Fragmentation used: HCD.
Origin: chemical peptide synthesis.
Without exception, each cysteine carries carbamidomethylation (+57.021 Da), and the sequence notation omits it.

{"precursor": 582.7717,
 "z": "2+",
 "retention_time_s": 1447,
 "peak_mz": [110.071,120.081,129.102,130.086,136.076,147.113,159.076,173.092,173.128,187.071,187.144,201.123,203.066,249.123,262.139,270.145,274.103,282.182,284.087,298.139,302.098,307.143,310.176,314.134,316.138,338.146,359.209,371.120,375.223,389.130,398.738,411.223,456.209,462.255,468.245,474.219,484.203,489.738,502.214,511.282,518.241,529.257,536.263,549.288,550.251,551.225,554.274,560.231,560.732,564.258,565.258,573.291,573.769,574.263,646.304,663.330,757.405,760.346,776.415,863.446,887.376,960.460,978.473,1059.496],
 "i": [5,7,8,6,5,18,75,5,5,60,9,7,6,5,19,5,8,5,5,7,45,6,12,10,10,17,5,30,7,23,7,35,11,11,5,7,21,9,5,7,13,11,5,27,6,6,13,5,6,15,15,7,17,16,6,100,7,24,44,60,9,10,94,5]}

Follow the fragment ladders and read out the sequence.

The 2+ precursor at m/z 582.7717 corresponds to a neutral mass of 1163.529 Da.

y-ion series, C-terminus onward, starting at 19.018 (water plus a proton):
y1 147.113: +128.095 = K
y2 262.139: +115.026 = D
y3 375.223: +113.084 = L/I
y4 462.255: +87.032 = S
y5 549.288: +87.033 = S
y6 663.330: +114.042 = N
y7 776.415: +113.085 = L/I
y8 863.446: +87.031 = S
y9 978.473: +115.027 = D
From the last y ion up to MH+: 186.06 = possibly W, or A + D, or E + G (order not shown)

Start at 1.007 (a proton) and follow the b series from the N-terminus:
b(n) 187.071: +186.064 = possibly W, or A + D, or E + G (order not shown)
b(n) 302.098: +115.027 = D
b(n) 389.130: +87.032 = S
b(n) 502.214: +113.084 = L/I

That gives [186.064 Da]DSLNSSLDK; these steps do not settle the rest. Leu and Ile weigh the same, so both are written L.

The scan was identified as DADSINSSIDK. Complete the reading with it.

The gap of 186.064 is DA, calculated 186.064.
Whole peptide: calculated 1163.531 Da, measured 1163.529.

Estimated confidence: 99%
Fragment assignments: y1-18 = 129.10, y1-17 = 130.09, y1 = 147.11, a2 = 159.08, int. SI-28 = 173.13, b2 = 187.07, int. SI = 201.12, int. DS = 203.07, y2 = 262.14, a3 = 274.10, b3-18 = 284.09, b3 = 302.10, b4-18 = 371.12, y3 = 375.22, b4 = 389.13, y4 = 462.26, a5 = 474.22, b5-18 = 484.20, y9(2+) = 489.74, b5 = 502.21, y5 = 549.29, precursor-18(2+) = 573.77, precursor-17(2+) = 574.26, y6-17 = 646.30, y6 = 663.33, y7 = 776.42, y8 = 863.45, y9-18 = 960.46, y9 = 978.47